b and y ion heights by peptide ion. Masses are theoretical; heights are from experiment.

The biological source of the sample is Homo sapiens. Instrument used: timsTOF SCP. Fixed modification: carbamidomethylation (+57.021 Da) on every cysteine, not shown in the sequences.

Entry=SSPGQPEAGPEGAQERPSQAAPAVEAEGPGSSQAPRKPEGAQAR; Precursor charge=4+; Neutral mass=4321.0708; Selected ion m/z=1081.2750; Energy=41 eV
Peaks
[329.146,100] (b4),
[457.204,93] (b5),
[631.316,99] (y6),
[683.299,62] (b7),
[818.929,59] (y16 2+),
[908.411,69] (b10),
[1324.163,9] (y27 2+)

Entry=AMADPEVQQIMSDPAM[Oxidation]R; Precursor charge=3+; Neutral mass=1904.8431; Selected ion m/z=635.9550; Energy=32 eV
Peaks
[389.149,54] (b4),
[393.191,43] (y3),
[490.244,77] (y4),
[605.271,70] (y5),
[615.244,59] (b6),
[692.303,82] (y6),
[714.313,34] (b7),
[759.358,36] (y13 2+),
[823.344,70] (y7),
[842.371,100] (b8),
[970.430,37] (b9),
[1083.514,9] (b10)

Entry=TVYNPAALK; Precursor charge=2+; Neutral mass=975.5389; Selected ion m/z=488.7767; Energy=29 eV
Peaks
[331.234,55] (y3),
[364.187,82] (b3),
[402.271,52] (y4),
[499.324,86] (y5),
[613.367,93] (y6),
[776.430,100] (y7),
[875.499,50] (y8)

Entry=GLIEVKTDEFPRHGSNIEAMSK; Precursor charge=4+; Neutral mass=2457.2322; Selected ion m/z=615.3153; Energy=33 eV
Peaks
[413.239,28] (b4),
[436.222,100] (y4),
[512.308,60] (b5),
[565.265,66] (y5),
[663.833,65] (y12 2+),
[678.349,73] (y6),
[737.367,76] (y13 2+),
[792.392,99] (y7),
[859.402,69] (y15 2+),
[909.926,83] (y16 2+),
[973.973,57] (y17 2+),
[1023.507,62] (y18 2+)

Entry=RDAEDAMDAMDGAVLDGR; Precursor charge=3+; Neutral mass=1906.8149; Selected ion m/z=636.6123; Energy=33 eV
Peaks
[232.140,32] (y2),
[294.125,41] (b5 2+),
[343.172,24] (b3),
[347.167,32] (y3),
[395.163,34] (b7 2+),
[452.677,38] (b8 2+),
[460.251,59] (y4),
[472.215,33] (b4),
[488.195,34] (b9 2+),
[559.320,29] (y5),
[587.242,42] (b5),
[611.229,44] (b11 2+),
[630.357,35] (y6),
[639.740,38] (b12 2+),
[658.279,45] (b6),
[687.378,100] (y7),
[789.320,41] (b7),
[802.405,43] (y8),
[904.346,39] (b8),
[933.446,26] (y9),
[975.384,30] (b9),
[1106.424,13] (b10),
[1119.510,17] (y11),
[1221.451,20] (b11),
[1278.473,21] (b12)

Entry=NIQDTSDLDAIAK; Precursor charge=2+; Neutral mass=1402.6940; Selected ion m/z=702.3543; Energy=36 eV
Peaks
[228.134,100] (b2),
[331.234,70] (y3),
[402.271,78] (y4),
[517.298,46] (y5),
[745.409,73] (y7),
[832.441,33] (y8),
[933.489,40] (y9),
[1002.437,61] (b9),
[1048.516,54] (y10)

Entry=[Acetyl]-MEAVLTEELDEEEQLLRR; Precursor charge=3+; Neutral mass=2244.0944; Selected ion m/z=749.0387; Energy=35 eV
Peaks
[303.101,25] (b2),
[374.138,100] (b3),
[473.206,20] (b4),
[536.791,19] (y8 2+),
[586.291,22] (b5),
[594.304,22] (y9 2+),
[650.846,18] (y10 2+),
[685.447,16] (y5),
[687.338,21] (b6),
[715.368,18] (y11 2+),
[779.889,33] (y12 2+),
[814.489,16] (y6),
[830.413,54] (y13 2+),
[886.955,72] (y14 2+),
[936.489,27] (y15 2+),
[943.532,7] (y7),
[972.008,21] (y16 2+),
[1036.529,20] (y17 2+)